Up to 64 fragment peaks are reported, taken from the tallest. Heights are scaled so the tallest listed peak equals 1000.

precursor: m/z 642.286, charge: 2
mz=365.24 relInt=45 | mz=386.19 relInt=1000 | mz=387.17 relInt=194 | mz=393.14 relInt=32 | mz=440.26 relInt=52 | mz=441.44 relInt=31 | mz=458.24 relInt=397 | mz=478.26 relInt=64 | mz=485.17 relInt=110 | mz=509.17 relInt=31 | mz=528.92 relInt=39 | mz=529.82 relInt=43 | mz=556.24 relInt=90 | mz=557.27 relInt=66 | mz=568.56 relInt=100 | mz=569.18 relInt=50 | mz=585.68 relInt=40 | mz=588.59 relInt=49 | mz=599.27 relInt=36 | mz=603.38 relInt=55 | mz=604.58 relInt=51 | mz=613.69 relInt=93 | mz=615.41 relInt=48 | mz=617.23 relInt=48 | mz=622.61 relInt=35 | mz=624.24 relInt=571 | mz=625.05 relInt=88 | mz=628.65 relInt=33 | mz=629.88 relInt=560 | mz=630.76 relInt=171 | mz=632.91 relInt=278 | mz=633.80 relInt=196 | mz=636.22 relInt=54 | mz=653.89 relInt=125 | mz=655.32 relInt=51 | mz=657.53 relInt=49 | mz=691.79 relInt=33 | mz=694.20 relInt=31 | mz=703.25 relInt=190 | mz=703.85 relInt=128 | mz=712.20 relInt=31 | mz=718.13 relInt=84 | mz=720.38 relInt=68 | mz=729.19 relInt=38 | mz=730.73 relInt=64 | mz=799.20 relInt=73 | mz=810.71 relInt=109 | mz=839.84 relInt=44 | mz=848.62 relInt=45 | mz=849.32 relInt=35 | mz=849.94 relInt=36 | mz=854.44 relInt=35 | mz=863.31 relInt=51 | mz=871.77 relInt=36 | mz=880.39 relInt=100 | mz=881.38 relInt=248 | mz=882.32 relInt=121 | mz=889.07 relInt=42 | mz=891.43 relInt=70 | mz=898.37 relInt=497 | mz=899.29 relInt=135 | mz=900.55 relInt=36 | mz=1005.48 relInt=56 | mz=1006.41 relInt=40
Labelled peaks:
ion	m/z
y3	386.19
y3 M+1	387.17
b3	393.14
y4	485.17
y5	556.24
b7	799.20
b8-H2O	880.39
b8-NH3	881.38
b8-NH3 M+1	882.32
y8	891.43
b8	898.37
b8 M+1	899.29
y9	1005.48
y9 M+1	1006.41
Rank 1: YDNGDYAVPNR (almost certain)
Modified residues: none
Chemical formula: C55H78N16O20
Explained intensity: 37%
Cleavages seen: 5 of 10
Protein: Phenylalanine ammonia-lyase (KP509_35G045000, A0A8T2QGH7)
Stretches of unproven order: Y1-D2, G4-Y6, P9-R11

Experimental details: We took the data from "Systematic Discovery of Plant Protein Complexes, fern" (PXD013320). Source species: Ceratopteris richardii. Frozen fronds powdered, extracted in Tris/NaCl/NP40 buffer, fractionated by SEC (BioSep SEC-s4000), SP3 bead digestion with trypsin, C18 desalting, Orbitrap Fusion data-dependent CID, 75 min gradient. Experimental condition: run type: fraction series; material: frond extract; extract: native extract, size exclusion chromatography. Peptides were produced with trypsin as the protease. Instrument for these spectra: Orbitrap Fusion. Fragment masses are of low resolution, good to about 0.5 m/z.